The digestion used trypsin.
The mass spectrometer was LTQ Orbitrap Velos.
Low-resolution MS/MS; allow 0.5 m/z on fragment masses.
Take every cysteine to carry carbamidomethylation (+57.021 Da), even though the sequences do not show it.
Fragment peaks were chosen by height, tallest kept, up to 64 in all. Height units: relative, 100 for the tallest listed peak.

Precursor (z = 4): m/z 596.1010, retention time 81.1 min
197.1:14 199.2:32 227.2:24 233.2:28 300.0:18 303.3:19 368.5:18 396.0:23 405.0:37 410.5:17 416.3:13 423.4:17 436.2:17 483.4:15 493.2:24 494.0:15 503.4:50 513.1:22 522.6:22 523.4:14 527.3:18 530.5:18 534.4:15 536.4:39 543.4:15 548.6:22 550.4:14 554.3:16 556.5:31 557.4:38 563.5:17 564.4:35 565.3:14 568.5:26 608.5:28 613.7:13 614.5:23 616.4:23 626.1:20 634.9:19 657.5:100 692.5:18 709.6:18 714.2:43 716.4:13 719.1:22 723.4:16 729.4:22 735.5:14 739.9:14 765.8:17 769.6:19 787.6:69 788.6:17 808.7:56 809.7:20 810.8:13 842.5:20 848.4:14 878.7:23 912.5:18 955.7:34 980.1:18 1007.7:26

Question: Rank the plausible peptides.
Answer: LLPVGQTVFISIETPDGVLVKR
Estimated probability: 0.99

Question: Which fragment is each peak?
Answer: 199.2 [a_2+], 227.2 [b_2+], 303.3 [y_2+], 405.0 [b_8++], 423.4 [b_4+], 557.4 [y_10++], 608.5 [b_6+], 614.5 [y_5+], 634.9 [b_12++ or y_17+++], 657.5 [y_12++], 692.5 [b_7-NH3+], 709.6 [b_7+], 714.2 [y_13++], 787.6 [y_14++], 808.7 [b_8+], 809.7 [b_8+ isotope], 955.7 [b_9+], 980.1 [y_18++]

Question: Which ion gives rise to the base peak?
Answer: The ion at m/z 657.5 is y_12++, corresponding to the last 12 residues (SIETPDGVLVKR), charge 2+.

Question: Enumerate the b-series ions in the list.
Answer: b2, b4, b6, b7, b8 and b9.

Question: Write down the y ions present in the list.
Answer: y2, y5, y10, y12, y13, y14 and y18.